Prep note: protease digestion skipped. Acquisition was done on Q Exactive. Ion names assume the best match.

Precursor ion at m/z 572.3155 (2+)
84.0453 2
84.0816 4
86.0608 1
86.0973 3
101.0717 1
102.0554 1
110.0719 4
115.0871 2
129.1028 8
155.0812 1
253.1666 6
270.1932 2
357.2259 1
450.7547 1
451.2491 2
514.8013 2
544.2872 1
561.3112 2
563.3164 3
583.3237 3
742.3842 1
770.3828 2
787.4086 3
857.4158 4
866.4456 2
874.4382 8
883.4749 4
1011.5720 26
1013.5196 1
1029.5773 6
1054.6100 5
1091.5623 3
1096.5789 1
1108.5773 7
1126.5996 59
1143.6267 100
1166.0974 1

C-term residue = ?
Asparagine (N).

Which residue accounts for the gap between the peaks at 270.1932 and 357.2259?
Measured gap 87.0327 versus residue mass 87.0320: a match to serine (S).

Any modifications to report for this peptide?
Modifications to report: none.

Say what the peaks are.
84.0453 -> E-18 immonium, 84.0816 -> K-17 immonium, 86.0973 -> L/I immonium, 102.0554 -> E immonium, 253.1666 -> b2-17, 270.1932 -> b2, 357.2259 -> b3, 544.2872 -> y5-17, 561.3112 -> y5, 563.3164 -> parent-18^2, 583.3237 -> b5, 770.3828 -> y7-17, 787.4086 -> y7, 857.4158 -> y8-17, 866.4456 -> b8-17, 874.4382 -> y8, 883.4749 -> b8, 1011.5720 -> b9, 1013.5196 -> y9-17, 1143.6267 -> parent

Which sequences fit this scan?
IRSPEGSRKN
ID confidence: high